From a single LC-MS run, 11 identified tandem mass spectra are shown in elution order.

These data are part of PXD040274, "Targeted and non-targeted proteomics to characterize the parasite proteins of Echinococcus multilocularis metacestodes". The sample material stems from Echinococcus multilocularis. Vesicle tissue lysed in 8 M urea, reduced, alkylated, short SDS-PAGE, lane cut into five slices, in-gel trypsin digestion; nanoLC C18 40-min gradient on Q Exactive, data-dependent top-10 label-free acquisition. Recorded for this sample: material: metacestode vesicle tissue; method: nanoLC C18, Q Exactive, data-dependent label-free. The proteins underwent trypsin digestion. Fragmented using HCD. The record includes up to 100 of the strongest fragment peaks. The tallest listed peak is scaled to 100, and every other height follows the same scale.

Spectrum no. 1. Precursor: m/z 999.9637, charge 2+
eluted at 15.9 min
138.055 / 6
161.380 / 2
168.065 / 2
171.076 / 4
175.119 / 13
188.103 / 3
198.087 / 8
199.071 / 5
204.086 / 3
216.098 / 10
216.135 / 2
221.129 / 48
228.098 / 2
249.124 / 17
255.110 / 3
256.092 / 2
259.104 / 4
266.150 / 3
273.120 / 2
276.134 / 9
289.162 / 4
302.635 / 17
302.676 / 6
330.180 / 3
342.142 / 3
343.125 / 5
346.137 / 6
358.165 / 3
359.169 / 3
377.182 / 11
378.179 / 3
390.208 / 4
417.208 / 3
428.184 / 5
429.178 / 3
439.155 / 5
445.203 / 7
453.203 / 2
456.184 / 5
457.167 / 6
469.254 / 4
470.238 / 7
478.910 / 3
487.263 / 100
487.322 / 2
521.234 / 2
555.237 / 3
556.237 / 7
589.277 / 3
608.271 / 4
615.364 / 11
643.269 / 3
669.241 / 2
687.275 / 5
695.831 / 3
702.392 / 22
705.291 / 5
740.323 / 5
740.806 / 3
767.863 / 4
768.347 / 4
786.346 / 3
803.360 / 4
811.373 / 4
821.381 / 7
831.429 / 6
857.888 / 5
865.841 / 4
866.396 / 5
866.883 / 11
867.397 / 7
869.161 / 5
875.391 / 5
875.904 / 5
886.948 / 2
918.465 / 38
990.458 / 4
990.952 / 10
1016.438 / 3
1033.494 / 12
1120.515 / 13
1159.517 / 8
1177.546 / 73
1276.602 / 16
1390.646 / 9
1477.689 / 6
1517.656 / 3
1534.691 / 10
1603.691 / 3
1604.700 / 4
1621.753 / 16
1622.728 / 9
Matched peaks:
ion	m/z
y4	487.263
y11	1177.546
a2	221.129
y8	918.465
y6	702.392
b2	249.124
y12	1276.602
y16	1621.753
y1	175.119
y10	1120.515
y9	1033.494
b3	377.182
y17-NH3++	866.883
y5	615.364
internal-QS	216.098
y15	1534.691
parent-NH3++	990.952
y13	1390.646
internal-FQ	276.134
y11-H2O	1159.517
internal-QS-H2O	198.087
y4-NH3	470.238
b8	821.381
y7	831.429
y14	1477.689
internal-SGSN	346.137
b7-NH3	705.291
y17-H2O++	866.396
y17++	875.391
y4-H2O	469.254
y15++	767.863
parent-H2O++	990.458
y16-NH3	1604.700
b8-H2O	803.360
y3	390.208
y16++	811.373
b6	608.271
y2	289.162
internal-GSN	259.104
b3-H2O	359.169
internal-QSG-H2O	255.110
internal-QS-CO	188.103
y11++	589.277
y13++	695.831
internal-SK	216.135
b5	521.234
internal-QSG	273.120
Leading candidate: TFQSGSNVGSDSESKPTNR isolated at M+1 99%
Share of listed intensity explained: 75%
From protein: Dynein light chain type 1 2 (EmuJ_000967000, A0A068YI72)
Stretches of unproven order: T1-F2

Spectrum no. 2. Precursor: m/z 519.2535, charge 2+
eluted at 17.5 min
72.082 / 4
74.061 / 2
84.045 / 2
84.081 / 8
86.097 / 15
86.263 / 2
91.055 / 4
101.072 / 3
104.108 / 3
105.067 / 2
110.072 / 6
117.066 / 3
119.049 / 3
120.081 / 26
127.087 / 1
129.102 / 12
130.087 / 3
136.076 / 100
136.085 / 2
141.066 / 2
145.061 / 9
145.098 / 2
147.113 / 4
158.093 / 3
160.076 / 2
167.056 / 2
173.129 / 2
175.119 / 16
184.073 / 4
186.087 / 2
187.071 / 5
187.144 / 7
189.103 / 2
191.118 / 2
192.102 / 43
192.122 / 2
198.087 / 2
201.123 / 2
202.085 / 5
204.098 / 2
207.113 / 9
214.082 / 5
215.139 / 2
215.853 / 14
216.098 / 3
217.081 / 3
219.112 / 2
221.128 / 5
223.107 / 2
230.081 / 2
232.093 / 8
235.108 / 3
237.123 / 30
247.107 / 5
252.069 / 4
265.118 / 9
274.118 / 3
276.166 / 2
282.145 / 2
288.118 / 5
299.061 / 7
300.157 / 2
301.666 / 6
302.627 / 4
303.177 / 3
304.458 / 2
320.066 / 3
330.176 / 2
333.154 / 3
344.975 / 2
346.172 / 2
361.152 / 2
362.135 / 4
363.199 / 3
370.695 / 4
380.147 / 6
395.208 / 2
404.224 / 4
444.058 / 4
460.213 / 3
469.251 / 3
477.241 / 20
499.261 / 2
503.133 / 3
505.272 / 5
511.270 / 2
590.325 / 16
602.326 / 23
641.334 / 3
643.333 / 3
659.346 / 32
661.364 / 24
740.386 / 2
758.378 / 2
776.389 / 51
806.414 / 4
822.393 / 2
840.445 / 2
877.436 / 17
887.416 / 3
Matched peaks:
ion	m/z
y7	659.346
imm F	120.081
y6	602.326
y1	175.119
b2	145.061
b3	232.093
y6++	301.666
b3-H2O	214.082
y5	505.272
y4	404.224
y8	806.414
y3	303.177
y1-NH3	158.093
a2	117.066
y7-H2O	641.334
internal-PTT	300.157
imm T	74.061
b4-H2O	361.152
y7++	330.176
a3	204.098
internal-PTT-H2O	282.145
Leading candidate: SGSFGPTTAGR 99%
Share of listed intensity explained: 22%
From protein: fumarate hydratase (EmuJ_000256500, A0A087W2H9)
Stretches of unproven order: S1-G2, A9-G10

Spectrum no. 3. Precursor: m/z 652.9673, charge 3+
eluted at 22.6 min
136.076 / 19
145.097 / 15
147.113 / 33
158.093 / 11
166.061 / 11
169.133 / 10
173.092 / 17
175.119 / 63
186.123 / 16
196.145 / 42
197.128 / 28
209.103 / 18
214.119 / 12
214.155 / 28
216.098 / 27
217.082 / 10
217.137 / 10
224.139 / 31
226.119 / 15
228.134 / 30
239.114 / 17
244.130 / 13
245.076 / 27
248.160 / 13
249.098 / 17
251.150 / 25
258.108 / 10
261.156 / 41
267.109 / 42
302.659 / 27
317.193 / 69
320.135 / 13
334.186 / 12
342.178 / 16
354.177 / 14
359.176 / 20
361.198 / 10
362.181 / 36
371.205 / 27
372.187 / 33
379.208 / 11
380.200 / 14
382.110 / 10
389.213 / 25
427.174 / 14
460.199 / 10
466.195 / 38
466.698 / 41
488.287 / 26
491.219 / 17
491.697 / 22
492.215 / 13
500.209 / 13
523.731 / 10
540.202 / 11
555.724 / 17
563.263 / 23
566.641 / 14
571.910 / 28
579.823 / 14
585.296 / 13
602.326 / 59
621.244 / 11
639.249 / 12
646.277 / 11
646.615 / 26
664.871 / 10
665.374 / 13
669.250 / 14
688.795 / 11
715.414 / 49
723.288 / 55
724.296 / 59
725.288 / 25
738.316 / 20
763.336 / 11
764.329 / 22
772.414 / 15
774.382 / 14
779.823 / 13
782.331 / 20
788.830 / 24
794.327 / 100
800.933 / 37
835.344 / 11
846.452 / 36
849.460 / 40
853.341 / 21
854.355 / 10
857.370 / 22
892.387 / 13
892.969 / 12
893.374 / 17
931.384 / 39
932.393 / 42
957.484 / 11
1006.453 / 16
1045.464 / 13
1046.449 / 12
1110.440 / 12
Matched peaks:
ion	m/z
y7	794.327
y3	317.193
y1	175.119
y6 M+1	724.296
y6	723.288
y8 M+1	932.393
y8++ M+1	466.698
y8	931.384
y8++	466.195
b3-NH3	362.181
b2-H2O	224.139
a2	214.155
parent-NH3+++ M+1	646.615
y5	563.263
b7-NH3	764.329
b4-NH3	491.219
b9-NH3	1006.453
b8-H2O	892.387
y14-NH3++	779.823
b3	379.208
parent-NH3+++	646.277
b7-H2O	763.336
y1-NH3	158.093
b3-H2O	361.198
internal-DAA	258.108
Leading candidate: QLHEASDELHAC[Carbamidomethyl]MDAAR isolated at M+3 90%
Share of listed intensity explained: 35%
From protein: Dystrophins A:C:F:G:H (EmuJ_000067800, A0A087VXD5)
Stretches of unproven order: Q1-H3, E4-L9, M13-D14

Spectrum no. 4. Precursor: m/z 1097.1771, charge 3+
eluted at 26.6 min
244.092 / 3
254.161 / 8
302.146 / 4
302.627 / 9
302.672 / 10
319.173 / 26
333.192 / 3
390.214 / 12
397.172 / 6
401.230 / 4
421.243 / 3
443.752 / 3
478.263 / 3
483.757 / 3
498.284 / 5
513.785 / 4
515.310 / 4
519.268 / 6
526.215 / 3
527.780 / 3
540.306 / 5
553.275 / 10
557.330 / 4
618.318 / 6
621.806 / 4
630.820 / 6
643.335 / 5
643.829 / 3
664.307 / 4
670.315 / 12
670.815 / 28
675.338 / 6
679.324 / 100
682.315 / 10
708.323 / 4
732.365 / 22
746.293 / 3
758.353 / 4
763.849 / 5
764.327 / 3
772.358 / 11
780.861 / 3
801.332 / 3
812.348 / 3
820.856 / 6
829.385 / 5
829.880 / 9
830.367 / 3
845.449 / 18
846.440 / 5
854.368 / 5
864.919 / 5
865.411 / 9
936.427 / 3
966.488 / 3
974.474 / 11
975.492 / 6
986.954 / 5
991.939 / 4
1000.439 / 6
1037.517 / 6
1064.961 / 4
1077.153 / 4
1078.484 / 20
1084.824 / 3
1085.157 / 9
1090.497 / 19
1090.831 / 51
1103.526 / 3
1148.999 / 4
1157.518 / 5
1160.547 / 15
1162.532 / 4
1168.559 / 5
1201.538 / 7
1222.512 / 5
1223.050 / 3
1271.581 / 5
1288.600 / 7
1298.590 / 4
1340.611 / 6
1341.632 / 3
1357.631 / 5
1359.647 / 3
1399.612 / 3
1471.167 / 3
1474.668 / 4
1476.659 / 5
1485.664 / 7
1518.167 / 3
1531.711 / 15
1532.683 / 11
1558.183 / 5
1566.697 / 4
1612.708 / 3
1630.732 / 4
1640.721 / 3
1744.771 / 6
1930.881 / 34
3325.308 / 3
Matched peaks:
ion	m/z
b12++	679.324
parent-NH3+++	1090.831
y20	1930.881
b12-NH3++	670.815
y3	319.173
y8	732.365
parent-H2O+++	1090.497
y9	845.449
y16	1531.711
y12	1160.547
b12-H2O++	670.315
b14++	772.358
y10	974.474
b15++ M+1	829.880
b2	254.161
y13	1288.600
y7	675.338
b15-NH3++	820.856
b9-NH3	1037.517
b12-NH3	1340.611
y6	618.318
b19++	1000.439
b9-NH3++	519.268
b15++	829.385
y13-NH3	1271.581
b22++	1157.518
b14-NH3++	763.849
b10-NH3	1168.559
b29-NH3++	1476.659
internal-PFRP	498.284
b12	1357.631
b4-NH3	540.306
b11++	621.806
b25-NH3++	1298.590
b4	557.330
b19-NH3++	991.939
y15	1474.668
b3	401.230
y3-NH3	302.146
b22-NH3++	1148.999
y11	1103.526
b15-NH3	1640.721
b8-NH3++	483.757
b8-NH3	966.488
internal-EN	244.092
b9++	527.780
Leading candidate: RPFRPSQNAMGDGENVGGEQGEELGGGLEGSR isolated at M+2 90%; else RPFRPSQNAMGDGEN[Deamidated]VGGEQGEELGGGLEGSR isolated at M+1 10%
Either deamidation, or the instrument picked a heavier isotope.
Share of listed intensity explained: 65%
From protein: Nuclease sensitive element binding protein (EmuJ_000490500, A0A068Y5S9)
Stretches of unproven order: R1-P2, P5-A9, M10-G11, G13-E14, G18-E19, G27-E29, G30-R32

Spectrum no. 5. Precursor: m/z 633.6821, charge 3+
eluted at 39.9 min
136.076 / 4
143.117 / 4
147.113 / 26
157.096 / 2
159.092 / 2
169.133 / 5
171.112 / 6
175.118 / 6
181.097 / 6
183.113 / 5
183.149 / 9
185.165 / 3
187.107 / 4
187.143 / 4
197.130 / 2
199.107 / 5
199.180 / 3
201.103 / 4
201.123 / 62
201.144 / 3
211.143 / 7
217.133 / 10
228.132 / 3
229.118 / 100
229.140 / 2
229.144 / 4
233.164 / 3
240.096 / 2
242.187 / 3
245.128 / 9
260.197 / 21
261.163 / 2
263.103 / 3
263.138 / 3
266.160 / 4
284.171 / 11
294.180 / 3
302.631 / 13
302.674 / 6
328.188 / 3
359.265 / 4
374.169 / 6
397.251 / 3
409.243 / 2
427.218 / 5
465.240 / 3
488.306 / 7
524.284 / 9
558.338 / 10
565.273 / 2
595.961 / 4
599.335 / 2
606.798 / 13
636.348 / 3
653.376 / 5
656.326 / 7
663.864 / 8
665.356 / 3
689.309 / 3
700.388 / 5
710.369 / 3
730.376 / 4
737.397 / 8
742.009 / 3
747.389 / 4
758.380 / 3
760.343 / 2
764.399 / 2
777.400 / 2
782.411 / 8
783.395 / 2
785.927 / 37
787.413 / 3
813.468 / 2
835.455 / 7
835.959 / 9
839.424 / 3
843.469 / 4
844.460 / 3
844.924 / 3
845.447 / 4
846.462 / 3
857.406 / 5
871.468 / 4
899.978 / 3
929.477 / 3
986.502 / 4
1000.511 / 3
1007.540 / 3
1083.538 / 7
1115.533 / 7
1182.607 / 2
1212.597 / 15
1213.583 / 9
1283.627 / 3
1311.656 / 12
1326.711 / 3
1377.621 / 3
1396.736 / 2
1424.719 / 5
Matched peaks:
ion	m/z
b2	229.118
a2	201.123
y13++	785.927
y1	147.113
y2	260.197
internal-PF-CO	217.133
y13+++	524.284
internal-LP-CO	183.149
y14++ M+1	835.959
internal-PF	245.128
y12++	737.397
b7-H2O	782.411
y11++	663.864
y14++	835.455
internal-LP	211.143
y4	488.306
internal-PFE	374.169
y6	700.388
internal-VP-CO	169.133
y3	359.265
b8	929.477
internal-PFEVER	758.380
y2-H2O	242.187
b3	328.188
y15++	899.978
y11	1326.711
y7	813.468
internal-VP	197.130
y10++	599.335
y13-NH3++	777.400
Leading candidate: VEVPFEVERLPDEVLK isolated at M+1 99%
Share of listed intensity explained: 55%
From protein: Dolichyl-diphosphooligosaccharide--protein glycosyltransferase subunit 1 (EmuJ_000996800, A0A068YBT8)
Stretches of unproven order: V7-E8, P11-D12

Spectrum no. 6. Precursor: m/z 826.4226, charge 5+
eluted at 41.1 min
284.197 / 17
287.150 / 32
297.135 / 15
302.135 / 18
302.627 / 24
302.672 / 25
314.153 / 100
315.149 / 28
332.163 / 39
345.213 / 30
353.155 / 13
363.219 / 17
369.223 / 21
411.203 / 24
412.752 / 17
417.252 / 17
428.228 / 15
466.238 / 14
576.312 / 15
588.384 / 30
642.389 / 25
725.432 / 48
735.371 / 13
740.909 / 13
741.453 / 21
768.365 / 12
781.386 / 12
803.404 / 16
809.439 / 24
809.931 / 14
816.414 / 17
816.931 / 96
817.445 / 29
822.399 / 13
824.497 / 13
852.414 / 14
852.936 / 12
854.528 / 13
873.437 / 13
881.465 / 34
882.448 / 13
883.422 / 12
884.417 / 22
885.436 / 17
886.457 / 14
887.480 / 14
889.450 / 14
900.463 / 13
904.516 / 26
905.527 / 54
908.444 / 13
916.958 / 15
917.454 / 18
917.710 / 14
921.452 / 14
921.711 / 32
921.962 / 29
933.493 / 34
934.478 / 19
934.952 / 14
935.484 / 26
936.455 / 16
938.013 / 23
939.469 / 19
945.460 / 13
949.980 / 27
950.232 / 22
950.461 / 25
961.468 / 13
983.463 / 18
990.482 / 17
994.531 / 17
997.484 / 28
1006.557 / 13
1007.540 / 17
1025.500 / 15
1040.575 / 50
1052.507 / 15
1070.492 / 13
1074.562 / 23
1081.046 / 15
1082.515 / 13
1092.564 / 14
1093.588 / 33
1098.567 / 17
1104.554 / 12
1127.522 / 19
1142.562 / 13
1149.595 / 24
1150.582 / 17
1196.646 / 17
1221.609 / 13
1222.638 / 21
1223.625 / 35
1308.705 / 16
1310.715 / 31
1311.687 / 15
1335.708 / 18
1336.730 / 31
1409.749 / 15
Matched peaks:
ion	m/z
b3-H2O	314.153
y9	1040.575
y6	725.432
b3	332.163
y17++	881.465
y12	1310.715
y15++	809.439
y20++	1074.562
y18++	938.013
y6++	363.219
y7++	412.752
internal-IIG	284.197
b17++	990.482
b15++	852.414
internal-HTNI	466.238
internal-HTN	353.155
y14++	740.909
b18++	1070.492
y7	824.497
Leading candidate: MSIIEEDGEKRVNMAYLC[Carbamidomethyl]IIGSHAVNGVSEVHTNILK isolated at M+1 90%
Share of listed intensity explained: 24%
From protein: Alpha-1,4 glucan phosphorylase (EmuJ_000501600, A0A068Y3L6)
Stretches of unproven order: M1-I3, I4-A15, Y16-L17, G21-S22, A24-V25, N26-V28, S29-E30, H32-K37

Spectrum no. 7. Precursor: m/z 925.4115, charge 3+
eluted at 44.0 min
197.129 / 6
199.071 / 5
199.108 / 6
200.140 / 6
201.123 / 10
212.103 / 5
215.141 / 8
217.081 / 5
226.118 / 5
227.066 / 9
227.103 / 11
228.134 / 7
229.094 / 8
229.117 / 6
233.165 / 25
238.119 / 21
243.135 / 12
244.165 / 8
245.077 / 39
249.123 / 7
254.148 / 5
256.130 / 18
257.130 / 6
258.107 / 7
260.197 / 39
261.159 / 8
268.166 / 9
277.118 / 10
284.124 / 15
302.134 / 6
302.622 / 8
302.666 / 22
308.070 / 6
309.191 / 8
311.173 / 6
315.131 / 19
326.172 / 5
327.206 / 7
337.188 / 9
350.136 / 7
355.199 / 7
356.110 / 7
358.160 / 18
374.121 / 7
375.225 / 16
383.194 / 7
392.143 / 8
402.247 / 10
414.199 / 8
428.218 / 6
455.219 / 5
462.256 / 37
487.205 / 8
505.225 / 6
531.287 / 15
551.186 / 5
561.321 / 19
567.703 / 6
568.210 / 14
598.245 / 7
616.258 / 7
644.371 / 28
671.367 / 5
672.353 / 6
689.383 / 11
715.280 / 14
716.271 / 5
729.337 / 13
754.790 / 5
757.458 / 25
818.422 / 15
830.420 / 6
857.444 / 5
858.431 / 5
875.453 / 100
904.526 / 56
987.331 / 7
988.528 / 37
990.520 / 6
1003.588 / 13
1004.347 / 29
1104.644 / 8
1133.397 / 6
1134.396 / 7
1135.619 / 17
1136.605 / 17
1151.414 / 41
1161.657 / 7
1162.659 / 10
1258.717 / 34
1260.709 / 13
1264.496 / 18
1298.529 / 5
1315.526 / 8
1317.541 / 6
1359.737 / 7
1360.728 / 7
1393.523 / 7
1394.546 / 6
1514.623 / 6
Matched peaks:
ion	m/z
y8	875.453
b9	1151.414
y2	260.197
y4	462.256
y9	988.528
b8	1004.347
internal-GEQ	315.131
y5	561.321
internal-LED	358.160
b10	1264.496
y10	1135.619
y3	375.225
internal-VSD-H2O	284.124
y7	818.422
b5	568.210
b6	715.280
y6	689.383
internal-DEF	392.143
b2	229.094
internal-GEQV	414.199
internal-LEDE	487.205
b9-NH3	1134.396
internal-EDE-H2O	356.110
b8-NH3	987.331
internal-EDE	374.121
b11	1393.523
b9-H2O	1133.397
internal-VSD	302.134
y6-NH3	672.353
internal-FLED	505.225
b9-NH3++	567.703
y8-NH3	858.431
b12++	754.790
b5-NH3	551.186
y8-H2O	857.444
y6-H2O	671.367
Leading candidate: NNDSHFC[Carbamidomethyl]EFLEDEFLGEQVSDIK isolated at M+2 99%
Share of listed intensity explained: 46%
From protein: Ferritin (EmuJ_000382200, A0A068Y3H6)
Stretches of unproven order: D3-H5, C7-E8, I22-K23

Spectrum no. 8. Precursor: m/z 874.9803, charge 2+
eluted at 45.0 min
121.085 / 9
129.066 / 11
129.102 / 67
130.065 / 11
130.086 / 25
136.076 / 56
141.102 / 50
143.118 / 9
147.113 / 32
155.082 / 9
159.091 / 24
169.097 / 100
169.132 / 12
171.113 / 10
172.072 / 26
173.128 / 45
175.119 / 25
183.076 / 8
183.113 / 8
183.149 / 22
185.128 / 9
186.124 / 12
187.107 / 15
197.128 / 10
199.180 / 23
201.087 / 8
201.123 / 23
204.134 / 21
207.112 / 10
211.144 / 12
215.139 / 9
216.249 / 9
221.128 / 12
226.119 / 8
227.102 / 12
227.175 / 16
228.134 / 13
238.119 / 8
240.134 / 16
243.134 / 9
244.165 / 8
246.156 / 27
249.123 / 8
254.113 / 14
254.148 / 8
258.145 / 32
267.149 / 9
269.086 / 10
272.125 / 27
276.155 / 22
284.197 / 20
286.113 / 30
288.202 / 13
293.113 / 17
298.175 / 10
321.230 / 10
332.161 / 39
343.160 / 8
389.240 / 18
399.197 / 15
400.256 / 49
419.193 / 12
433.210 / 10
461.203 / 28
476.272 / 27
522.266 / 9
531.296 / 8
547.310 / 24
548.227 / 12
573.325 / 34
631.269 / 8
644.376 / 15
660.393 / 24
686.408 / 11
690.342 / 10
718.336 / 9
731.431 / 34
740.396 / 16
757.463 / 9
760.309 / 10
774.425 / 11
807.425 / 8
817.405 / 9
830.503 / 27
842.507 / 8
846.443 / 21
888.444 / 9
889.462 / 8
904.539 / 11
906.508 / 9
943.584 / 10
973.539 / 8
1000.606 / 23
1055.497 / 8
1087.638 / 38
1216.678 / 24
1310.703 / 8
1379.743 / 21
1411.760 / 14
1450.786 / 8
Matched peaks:
ion	m/z
y1-H2O	129.102
imm Y	136.076
a2	173.128
internal-PAY	332.161
y11	1087.638
y7	731.431
y1	147.113
y2-H2O	258.145
internal-PAYE	461.203
y4	476.272
y8	830.503
y1-NH3	130.086
y6	660.393
y12	1216.678
y5	547.310
y10	1000.606
b2	201.123
y2	276.155
y13	1379.743
internal-LVA	284.197
y3	389.240
y15++	774.425
y9	943.584
b3	298.175
y14	1450.786
b2-H2O	183.113
Leading candidate: SLPAYESGLVALASLEK isolated at M+1 99%
Share of listed intensity explained: 39%
From protein: Rho guanine nucleotide exchange factor 16 (EmuJ_000237400, A0A087W205)
Stretches of unproven order: S1-L2

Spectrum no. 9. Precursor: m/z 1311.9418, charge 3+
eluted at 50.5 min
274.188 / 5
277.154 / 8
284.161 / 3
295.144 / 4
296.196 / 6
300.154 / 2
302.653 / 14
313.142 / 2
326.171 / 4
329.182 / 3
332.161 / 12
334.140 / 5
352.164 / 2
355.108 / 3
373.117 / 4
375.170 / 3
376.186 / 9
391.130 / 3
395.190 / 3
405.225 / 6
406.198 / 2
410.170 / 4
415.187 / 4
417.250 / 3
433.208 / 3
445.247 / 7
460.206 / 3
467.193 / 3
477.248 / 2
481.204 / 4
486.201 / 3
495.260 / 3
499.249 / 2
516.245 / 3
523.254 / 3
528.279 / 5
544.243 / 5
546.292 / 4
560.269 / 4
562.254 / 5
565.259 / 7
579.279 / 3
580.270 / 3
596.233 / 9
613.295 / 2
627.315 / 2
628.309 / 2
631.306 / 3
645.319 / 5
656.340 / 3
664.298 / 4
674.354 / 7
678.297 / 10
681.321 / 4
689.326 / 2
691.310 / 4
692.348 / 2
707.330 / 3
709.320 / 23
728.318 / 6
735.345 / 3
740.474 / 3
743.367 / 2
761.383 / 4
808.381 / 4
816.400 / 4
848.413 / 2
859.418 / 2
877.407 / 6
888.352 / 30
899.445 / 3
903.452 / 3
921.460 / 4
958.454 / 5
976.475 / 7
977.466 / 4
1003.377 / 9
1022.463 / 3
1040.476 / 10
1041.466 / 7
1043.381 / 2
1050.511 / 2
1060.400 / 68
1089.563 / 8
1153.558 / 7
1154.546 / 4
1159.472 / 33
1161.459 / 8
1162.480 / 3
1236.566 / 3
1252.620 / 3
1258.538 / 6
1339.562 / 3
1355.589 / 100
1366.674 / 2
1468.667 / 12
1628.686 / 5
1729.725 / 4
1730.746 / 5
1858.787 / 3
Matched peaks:
ion	m/z
y11	1355.589
y8	1060.400
y9	1159.472
y6	888.352
b6	709.320
y12	1468.667
internal-PAY	332.161
b9	1040.476
y11++	678.297
y7	1003.377
b3	376.186
internal-YL	277.154
y4	565.259
internal-PAYL	445.247
b10	1153.558
internal-PAYLTQ	674.354
internal-PVV	296.196
y10	1258.538
y3	405.225
y5	728.318
b8	877.407
internal-FGE	334.140
y13	1628.686
y2	274.188
b6-H2O	691.310
internal-DFF	410.170
internal-FF	295.144
internal-ETC[Carbamidomethyl]-H2O	373.117
internal-FFGE	481.204
internal-PAYLT	546.292
y14	1729.725
a6	681.321
internal-DFFG	467.193
internal-TC[Carbamidomethyl]L	375.170
b4	523.254
a4	495.260
y15	1858.787
b5	580.270
b9-H2O	1022.463
internal-ETC[Carbamidomethyl]	391.130
internal-SQL	329.182
y8-NH3	1043.381
internal-YLE	406.198
internal-FFG	352.164
Leading candidate: LDFFGEPAYLTQSSQLYLETC[Carbamidomethyl]LPVVGDC[Carbamidomethyl]YC[Carbamidomethyl]MVR isolated at M+2 98%
Share of listed intensity explained: 68%
Stretches of unproven order: L1-F3, P7-A8, T11-L18, V32-R33

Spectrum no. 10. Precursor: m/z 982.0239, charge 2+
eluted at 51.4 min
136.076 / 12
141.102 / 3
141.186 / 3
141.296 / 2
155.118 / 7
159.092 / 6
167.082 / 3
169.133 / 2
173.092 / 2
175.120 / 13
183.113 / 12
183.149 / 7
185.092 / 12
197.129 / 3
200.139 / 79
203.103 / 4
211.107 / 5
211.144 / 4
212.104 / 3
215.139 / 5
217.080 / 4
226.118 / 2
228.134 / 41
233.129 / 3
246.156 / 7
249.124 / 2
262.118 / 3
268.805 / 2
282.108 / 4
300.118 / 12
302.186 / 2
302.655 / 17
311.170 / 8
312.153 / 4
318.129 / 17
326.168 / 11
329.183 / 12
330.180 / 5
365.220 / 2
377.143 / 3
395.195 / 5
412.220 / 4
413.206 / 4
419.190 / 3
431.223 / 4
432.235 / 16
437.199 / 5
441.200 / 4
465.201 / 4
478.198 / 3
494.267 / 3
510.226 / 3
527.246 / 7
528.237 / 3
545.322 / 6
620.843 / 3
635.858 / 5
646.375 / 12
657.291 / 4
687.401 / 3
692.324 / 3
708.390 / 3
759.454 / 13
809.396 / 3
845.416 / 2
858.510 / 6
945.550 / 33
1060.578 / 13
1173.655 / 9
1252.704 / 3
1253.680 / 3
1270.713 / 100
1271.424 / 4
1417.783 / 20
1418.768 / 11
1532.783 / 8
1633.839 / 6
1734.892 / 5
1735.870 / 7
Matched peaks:
ion	m/z
y11	1270.713
a2	200.139
b2	228.134
y8	945.550
y12	1417.783
internal-TTD	318.129
y3	432.235
y9	1060.578
y6	759.454
y1	175.120
y5	646.375
internal-TTD-H2O	300.118
b3	329.183
internal-TT-H2O	185.092
internal-PLD	326.168
y10	1173.655
b3-H2O	311.170
y13	1532.783
y2	246.156
b5-H2O	527.246
internal-PL-CO	183.149
y4	545.322
y7	858.510
y14	1633.839
imm W	159.092
y15	1734.892
y11++	635.858
b2-NH3	211.107
internal-IT	215.139
internal-PL	211.144
b4-H2O	412.220
internal-TT	203.103
b4-NH3	413.206
b3-NH3	312.153
internal-TD	217.080
b5-NH3	528.237
y11-H2O	1252.704
b6	692.324
internal-IT-H2O	197.129
y11-NH3	1253.680
Leading candidate: NITTDFPLDSVLTLWAR isolated at M+1 99%
Share of listed intensity explained: 76%
From protein: Ubiquitin carboxyl-terminal hydrolase 7 (EmuJ_000875300, A0A068YCW6)
Stretches of unproven order: N1-I2

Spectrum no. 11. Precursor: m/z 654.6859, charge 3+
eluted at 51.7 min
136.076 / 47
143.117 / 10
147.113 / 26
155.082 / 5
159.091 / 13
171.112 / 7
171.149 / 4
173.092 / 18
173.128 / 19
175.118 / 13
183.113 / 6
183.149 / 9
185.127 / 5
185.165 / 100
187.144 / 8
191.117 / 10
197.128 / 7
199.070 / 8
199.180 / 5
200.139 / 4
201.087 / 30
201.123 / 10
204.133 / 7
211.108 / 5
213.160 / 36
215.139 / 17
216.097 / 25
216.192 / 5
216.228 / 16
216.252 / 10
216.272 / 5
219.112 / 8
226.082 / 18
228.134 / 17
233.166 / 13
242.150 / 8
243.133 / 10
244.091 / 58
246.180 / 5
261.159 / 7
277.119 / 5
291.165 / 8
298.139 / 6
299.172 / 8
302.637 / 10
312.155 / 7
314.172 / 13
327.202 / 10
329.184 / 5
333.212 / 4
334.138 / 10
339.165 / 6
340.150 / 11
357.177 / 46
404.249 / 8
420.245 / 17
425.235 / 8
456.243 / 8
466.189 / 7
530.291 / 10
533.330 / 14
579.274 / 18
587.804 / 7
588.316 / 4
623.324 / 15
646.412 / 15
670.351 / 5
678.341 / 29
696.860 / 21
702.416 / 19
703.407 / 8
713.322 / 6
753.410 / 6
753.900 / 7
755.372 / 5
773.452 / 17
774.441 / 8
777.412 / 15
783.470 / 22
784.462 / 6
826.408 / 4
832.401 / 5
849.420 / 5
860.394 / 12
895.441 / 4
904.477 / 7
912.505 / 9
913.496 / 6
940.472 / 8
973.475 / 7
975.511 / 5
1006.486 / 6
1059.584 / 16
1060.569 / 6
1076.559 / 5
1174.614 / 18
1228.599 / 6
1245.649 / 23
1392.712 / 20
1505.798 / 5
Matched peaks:
ion	m/z
a2	185.165
internal-LNE	357.177
b2	213.160
y1	147.113
y11	1245.649
y7	783.470
y12++	696.860
y12	1392.712
y10	1174.614
y4	420.245
y9	1059.584
y6	646.412
y11++	623.324
y5	533.330
y9++	530.291
internal-FAD	334.138
b3	327.202
y8	912.505
b4	456.243
y10++	587.804
internal-LNE-H2O	339.165
y13++	753.410
y2	246.180
b15-H2O++	849.420
y13	1505.798
y3	333.212
Leading candidate: VLNEIFADFEHLLSSVK isolated at M+1 99%
Share of listed intensity explained: 37%
From protein: adenylate cyclase (EmuJ_000840050, A0A068YF05)
Stretches of unproven order: V1-L2